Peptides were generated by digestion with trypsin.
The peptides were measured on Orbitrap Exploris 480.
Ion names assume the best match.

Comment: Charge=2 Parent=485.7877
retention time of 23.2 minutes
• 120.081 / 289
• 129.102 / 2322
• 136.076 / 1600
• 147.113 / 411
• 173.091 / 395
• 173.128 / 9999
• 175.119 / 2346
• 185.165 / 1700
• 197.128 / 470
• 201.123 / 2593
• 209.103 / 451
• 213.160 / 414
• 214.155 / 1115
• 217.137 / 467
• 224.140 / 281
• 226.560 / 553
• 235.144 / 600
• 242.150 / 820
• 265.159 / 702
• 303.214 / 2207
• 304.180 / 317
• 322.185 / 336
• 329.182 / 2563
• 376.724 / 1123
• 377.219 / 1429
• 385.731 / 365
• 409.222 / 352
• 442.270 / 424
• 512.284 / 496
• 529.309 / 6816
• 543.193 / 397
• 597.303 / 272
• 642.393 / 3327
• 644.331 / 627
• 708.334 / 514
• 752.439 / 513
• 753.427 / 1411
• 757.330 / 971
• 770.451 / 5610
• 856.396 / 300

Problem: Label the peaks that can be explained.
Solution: y1 +R = 175.12; y2 +K = 303.21; y4 +PE = 529.31; y4^2+ = 265.16; y5 +L = 642.39; y6 +Q = 770.45; y6^2+ = 385.73; b2 +SI = 201.12; b3 +Q = 329.18; b4 +L = 442.27; y4-17 = 512.28; y6-18 = 752.44; y6-17 = 753.43; y6-18^2+ = 376.72; y6-17^2+ = 377.22; a2 = 173.13; int. IQ-28 = 214.16; int. IQ = 242.15

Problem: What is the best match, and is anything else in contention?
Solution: SIQLPEKR, firm

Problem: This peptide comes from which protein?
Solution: Diguanylate cyclase (GGDEF) domain-containing protein (Ferpe_0785, H9UBK9), residues 534 to 541.

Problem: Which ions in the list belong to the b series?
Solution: b2, b3 and b4.

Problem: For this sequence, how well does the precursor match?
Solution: +0.1 ppm, based on a calculated m/z of 485.7876.